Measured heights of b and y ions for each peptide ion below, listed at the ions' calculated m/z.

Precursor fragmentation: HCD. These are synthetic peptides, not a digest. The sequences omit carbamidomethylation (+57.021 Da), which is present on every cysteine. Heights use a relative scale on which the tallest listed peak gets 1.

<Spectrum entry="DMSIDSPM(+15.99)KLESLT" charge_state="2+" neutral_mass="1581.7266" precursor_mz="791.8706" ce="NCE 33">
<peak_mz>120.066 233.150 247.075 320.182 334.107 447.191 449.224 467.749 511.220 562.218 567.762 632.283 649.250 675.799 690.403 893.338 934.491 1134.517 1136.550 1263.560 1336.667 1350.592</peak_mz>
<y>0.27 0.36 0.89 0.05 1.00 0.08 0.03 0.04 0.11 0.11 0.05 0.05 0.09 0.04 0.08 0.05 0.23 0.19 0.15 0.19 0.03 0.11</y>
<ann>"y1" "y2" "b2" "y3" "b3" "b4" "y4" "y8^2" "b9^2" "b5" "b10^2" "b11^2" "b6" "b12^2" "y6" "b8" "y8" "b10" "y10" "b11" "y12" "b12"</ann>
</Spectrum>

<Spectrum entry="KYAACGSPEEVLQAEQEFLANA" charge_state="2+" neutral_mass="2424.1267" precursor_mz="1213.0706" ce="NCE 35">
<peak_mz>204.098 275.135 292.166 363.203 388.219 434.240 535.287 594.270 596.769 651.292 653.311 717.340 738.324 752.859 817.380 835.377 881.409 945.931 964.419 1019.465 1093.462 1192.530 1305.614 1433.673 1504.710</peak_mz>
<y>0.48 0.28 0.09 0.19 0.14 0.36 0.12 0.27 0.37 0.17 0.17 0.22 1.00 0.38 0.16 0.04 0.08 0.42 0.20 0.04 0.42 0.62 0.43 0.14 0.06</y>
<ann>"y2" "y3" "b2" "b3" "y4" "b4" "y5" "b5" "b11^2" "b6" "b12^2" "b13^2" "b7" "b14^2" "b15^2" "b8" "b16^2" "b17^2" "b9" "b18^2" "b10" "b11" "b12" "b13" "b14"</ann>
</Spectrum>

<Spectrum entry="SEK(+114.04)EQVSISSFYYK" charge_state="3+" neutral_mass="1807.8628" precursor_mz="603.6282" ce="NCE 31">
<peak_mz>147.113 217.082 310.176 354.174 358.664 451.714 459.220 473.239 588.262 620.308 707.340 716.321 794.372 815.389 902.421 907.456 994.488 1093.556</peak_mz>
<y>0.13 0.14 0.22 0.06 0.06 0.08 0.10 0.21 0.12 0.14 0.28 0.33 1.00 0.13 0.11 0.36 0.55 0.06</y>
<ann>"y1" "b2" "y2" "y5^2" "b5^2" "b7^2" "b3" "y3" "b4" "y4" "y5" "b5" "y6" "b6" "b7" "y7" "y8" "y9"</ann>
</Spectrum>

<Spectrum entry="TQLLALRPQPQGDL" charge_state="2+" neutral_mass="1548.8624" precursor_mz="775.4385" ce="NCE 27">
<peak_mz>132.102 230.114 247.129 343.198 432.209 456.282 511.311 527.319 529.262 559.838 623.867 640.403 652.378 660.885 754.373 796.504 910.474 1021.615 1023.558 1094.595 1207.679 1246.727 1303.748 1320.763</peak_mz>
<y>0.04 1.00 0.03 0.64 0.02 0.14 0.02 0.12 0.76 0.01 0.03 0.05 0.02 0.02 0.28 0.53 0.29 0.64 0.32 0.56 0.42 0.04 0.04 0.43</y>
<ann>"y1" "b2" "y2" "b3" "y4" "b4" "b9^2" "b5" "y5" "b10^2" "b11^2" "b6" "b12^2" "y12^2" "y7" "b7" "y8" "b9" "y9" "y10" "y11" "b11" "b12" "y12"</ann>
</Spectrum>

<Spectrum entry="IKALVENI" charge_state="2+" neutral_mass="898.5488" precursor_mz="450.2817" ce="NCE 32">
<peak_mz>132.102 242.186 246.145 313.223 327.713 375.187 384.734 426.307 525.376 654.419 768.461 786.472</peak_mz>
<y>1.00 0.54 0.54 0.45 0.07 0.08 0.04 0.38 0.62 0.38 0.38 0.11</y>
<ann>"y1" "b2" "y2" "b3" "b6^2" "y3" "b7^2" "b4" "b5" "b6" "b7" "y7"</ann>
</Spectrum>

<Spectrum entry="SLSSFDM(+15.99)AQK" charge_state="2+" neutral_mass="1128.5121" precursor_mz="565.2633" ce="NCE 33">
<peak_mz>147.113 201.123 275.171 288.155 346.208 378.173 493.244 608.271 755.339 842.371 929.403</peak_mz>
<y>0.21 0.72 0.14 0.11 0.20 0.07 0.20 0.38 0.35 0.34 1.00</y>
<ann>"y1" "b2" "y2" "b3" "y3" "y6^2" "y4" "y5" "y6" "y7" "y8"</ann>
</Spectrum>

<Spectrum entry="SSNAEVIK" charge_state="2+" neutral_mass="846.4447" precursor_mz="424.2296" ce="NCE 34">
<peak_mz>147.113 175.071 260.197 289.114 359.265 360.151 488.308 559.345 673.388 760.420</peak_mz>
<y>1.00 0.56 0.80 0.03 0.44 0.02 0.28 0.57 0.73 0.22</y>
<ann>"y1" "b2" "y2" "b3" "y3" "b4" "y4" "y5" "y6" "y7"</ann>
</Spectrum>

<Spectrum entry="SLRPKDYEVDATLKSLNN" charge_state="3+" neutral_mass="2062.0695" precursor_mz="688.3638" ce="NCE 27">
<peak_mz>133.061 201.123 247.104 357.224 430.735 447.220 495.256 544.790 575.315 582.372 602.304 637.822 697.399 744.888 789.446 808.936 852.452 860.484 908.994 966.015 975.511 989.505 1074.579 1088.573 1203.622</peak_mz>
<y>0.57 0.17 0.35 0.43 0.13 0.09 0.65 0.87 0.35 0.13 1.00 0.39 0.22 0.22 0.43 0.13 0.13 0.43 0.17 0.39 0.65 0.22 0.17 0.04 0.04</y>
<ann>"y1" "b2" "y2" "b3" "b7^2" "y4" "b8^2" "b9^2" "y5" "b5" "b10^2" "b11^2" "b6" "b13^2" "y7" "b14^2" "b15^2" "y8" "b16^2" "b17^2" "y9" "b8" "y10" "b9" "y11"</ann>
</Spectrum>

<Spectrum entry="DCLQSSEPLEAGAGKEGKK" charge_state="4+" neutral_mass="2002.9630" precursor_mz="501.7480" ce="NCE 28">
<peak_mz>147.113 276.065 387.727 389.149 395.559 423.246 487.767 517.208 544.309 592.835 604.240 657.357 691.272 744.389 774.447 820.314 845.484 974.527</peak_mz>
<y>0.05 0.10 0.02 0.08 0.57 0.04 0.20 0.09 0.10 1.00 0.09 0.07 0.02 0.03 0.04 0.03 0.03 0.03</y>
<ann>"y1" "b2" "y8^2" "b3" "y12^3" "y9^2" "y10^2" "b4" "y11^2" "y12^2" "b5" "y13^2" "b6" "y15^2" "y8" "b7" "y9" "y10"</ann>
</Spectrum>

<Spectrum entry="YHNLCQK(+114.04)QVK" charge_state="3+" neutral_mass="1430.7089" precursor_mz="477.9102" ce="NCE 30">
<peak_mz>147.113 246.181 301.130 344.647 374.240 415.172 509.279 528.257 529.745 566.301 593.775 616.378 634.830 688.287 744.436 816.346 904.467 1017.551</peak_mz>
<y>0.64 0.34 1.00 0.08 0.24 0.44 0.14 0.58 0.06 0.07 0.07 0.49 0.14 0.18 0.21 0.28 0.14 0.09</y>
<ann>"y1" "y2" "b2" "b5^2" "y3" "b3" "y7^2" "b4" "b7^2" "y8^2" "b8^2" "y4" "y9^2" "b5" "y5" "b6" "y6" "y7"</ann>
</Spectrum>

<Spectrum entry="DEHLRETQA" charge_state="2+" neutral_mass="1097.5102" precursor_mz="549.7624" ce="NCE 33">
<peak_mz>218.114 245.077 319.161 326.164 382.136 390.685 427.728 441.209 492.249 495.220 505.239 604.305 717.389 780.363 854.448 881.411</peak_mz>
<y>0.11 0.08 0.06 0.07 0.50 0.08 0.99 0.30 0.10 0.13 0.40 0.49 1.00 0.18 0.52 0.29</y>
<ann>"y2" "b2" "y3" "b5^2" "b3" "b6^2" "y7^2" "b7^2" "y8^2" "b4" "b8^2" "y5" "y6" "b6" "y7" "b7"</ann>
</Spectrum>

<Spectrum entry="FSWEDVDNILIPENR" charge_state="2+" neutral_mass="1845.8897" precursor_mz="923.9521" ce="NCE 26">
<peak_mz>289.162 515.257 550.230 628.341 665.257 741.425 764.325 854.509 879.352 968.552 993.395 1083.579 1106.479 1182.648 1219.563 1297.675 1332.647 1426.717</peak_mz>
<y>0.04 1.00 0.02 0.13 0.03 0.14 0.02 0.03 0.01 0.03 0.02 0.08 0.06 0.03 0.05 0.04 0.03 0.02</y>
<ann>"y2" "y4" "b4" "y5" "b5" "y6" "b6" "y7" "b7" "y8" "b8" "y9" "b9" "y10" "b10" "y11" "b11" "y12"</ann>
</Spectrum>